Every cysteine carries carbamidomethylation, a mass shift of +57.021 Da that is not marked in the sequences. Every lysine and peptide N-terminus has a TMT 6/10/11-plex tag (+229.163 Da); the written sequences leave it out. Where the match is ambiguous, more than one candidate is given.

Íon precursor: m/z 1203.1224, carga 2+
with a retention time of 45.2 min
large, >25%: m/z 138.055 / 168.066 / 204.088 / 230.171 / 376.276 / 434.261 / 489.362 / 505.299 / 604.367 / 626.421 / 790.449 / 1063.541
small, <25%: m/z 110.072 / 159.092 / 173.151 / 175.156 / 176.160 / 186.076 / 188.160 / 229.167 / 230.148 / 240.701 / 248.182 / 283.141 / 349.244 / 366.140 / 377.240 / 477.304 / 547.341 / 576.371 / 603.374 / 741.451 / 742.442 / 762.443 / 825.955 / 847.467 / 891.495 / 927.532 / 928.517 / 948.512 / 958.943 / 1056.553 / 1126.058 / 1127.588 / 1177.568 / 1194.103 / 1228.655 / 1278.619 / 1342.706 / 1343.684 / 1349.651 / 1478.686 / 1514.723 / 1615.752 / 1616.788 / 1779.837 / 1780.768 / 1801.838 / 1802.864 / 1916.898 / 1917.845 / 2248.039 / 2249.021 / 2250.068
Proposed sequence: FGAVWTGDNTAEWDHLK 0.99
Theoretical neutral mass: 2404.2217 Da
Bond coverage: 16 of 16
Interpreted peaks: 110.072 [immonium H] | 159.092 [immonium W] | 230.171 [tag ion] | 349.244 [a1] | 376.276 [y1] | 377.240 [b1] | 434.261 [b2] | 477.304 [a3] | 489.362 [y2] | 505.299 [b3] | 576.371 [a4] | 604.367 [b4] | 626.421 [y3] | 741.451 [y4] | 790.449 [b5] | 891.495 [b6] | 927.532 [y5] | 948.512 [b7] | 958.943 [b15^2] | 1056.553 [y6] | 1063.541 [b8] | 1127.588 [y7] | 1177.568 [b9] | 1194.103 [prec-H2O^2] | 1228.655 [y8] | 1278.619 [b10] | 1342.706 [y9] | 1349.651 [b11] | 1478.686 [b12] | 1514.723 [y11] | 1779.837 [b14] | 1801.838 [y13] | 1916.898 [b15]

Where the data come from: Species: Homo sapiens. Experimental condition: run type: fraction series; material: synovial tissue; mixed groups: rheumatoid arthritis pools and osteoarthritis pools; extract: high pH reversed-phase peptide fraction. Protease: trypsin. Recorded with HCD fragmentation (instrument: Q Exactive).